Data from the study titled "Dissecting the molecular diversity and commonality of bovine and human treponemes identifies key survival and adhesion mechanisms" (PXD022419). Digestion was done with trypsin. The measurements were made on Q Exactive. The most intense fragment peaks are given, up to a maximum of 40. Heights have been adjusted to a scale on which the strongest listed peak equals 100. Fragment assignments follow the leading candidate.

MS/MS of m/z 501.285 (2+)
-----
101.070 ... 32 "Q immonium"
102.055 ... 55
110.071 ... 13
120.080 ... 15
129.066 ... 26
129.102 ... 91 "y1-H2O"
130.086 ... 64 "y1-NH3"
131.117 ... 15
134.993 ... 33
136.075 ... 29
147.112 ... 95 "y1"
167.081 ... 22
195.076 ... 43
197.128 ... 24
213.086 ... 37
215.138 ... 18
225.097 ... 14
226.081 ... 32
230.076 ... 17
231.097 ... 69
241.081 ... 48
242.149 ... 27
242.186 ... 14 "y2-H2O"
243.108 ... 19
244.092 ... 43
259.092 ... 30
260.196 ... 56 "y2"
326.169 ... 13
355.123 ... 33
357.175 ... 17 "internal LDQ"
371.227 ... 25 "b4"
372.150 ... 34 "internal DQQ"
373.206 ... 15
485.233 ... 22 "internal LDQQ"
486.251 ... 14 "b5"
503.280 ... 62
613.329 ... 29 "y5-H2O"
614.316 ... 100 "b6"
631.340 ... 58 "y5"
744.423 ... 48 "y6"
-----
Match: SAVLDQQIK [almost certain]
Mods: none
Chemical formula: C43H76N12O15
Protein match: Uncharacterized protein (FUT82_04485, A0A0B7GW31)
Residues: 257-265
Neutral mass: 1000.555 Da